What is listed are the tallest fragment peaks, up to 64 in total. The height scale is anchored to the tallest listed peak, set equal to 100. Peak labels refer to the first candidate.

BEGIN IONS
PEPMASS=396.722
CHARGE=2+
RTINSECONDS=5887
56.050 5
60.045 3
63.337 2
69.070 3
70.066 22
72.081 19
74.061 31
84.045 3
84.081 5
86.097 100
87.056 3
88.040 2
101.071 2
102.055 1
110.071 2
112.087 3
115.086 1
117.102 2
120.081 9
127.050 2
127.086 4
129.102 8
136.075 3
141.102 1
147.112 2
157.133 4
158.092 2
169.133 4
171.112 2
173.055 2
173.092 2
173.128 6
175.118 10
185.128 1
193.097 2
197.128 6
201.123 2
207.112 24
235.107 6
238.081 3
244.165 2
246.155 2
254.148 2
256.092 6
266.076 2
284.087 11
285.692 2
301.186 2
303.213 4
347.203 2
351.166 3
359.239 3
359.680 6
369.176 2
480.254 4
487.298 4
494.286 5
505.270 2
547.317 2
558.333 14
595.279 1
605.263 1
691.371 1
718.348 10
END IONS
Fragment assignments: 175.118 -> y1 +R; 246.155 -> y2 +A; 359.239 -> y3 +L; 487.298 -> y4 +Q; 558.333 -> y5 +A; 235.107 -> b2 +SF; 158.092 -> y1-NH3; 60.045 -> a1; 207.112 -> a2; 157.133 -> int. LA-CO; 185.128 -> int. LA; 84.045 -> imm. Q-NH3; 86.097 -> imm. L/I; 101.071 -> imm. Q; 112.087 -> imm. R-NH3; 120.081 -> imm. F
Proposed sequence: SFAQLAR (98%)
Mods: none | Theoretical neutral mass: 791.4290 Da | Matched intensity: 47% | Bonds covered: 5 of 6

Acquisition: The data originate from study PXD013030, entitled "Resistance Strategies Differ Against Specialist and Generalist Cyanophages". Protease for the digest: trypsin. The measurements used Q Exactive as the mass spectrometer and HCD for fragmentation.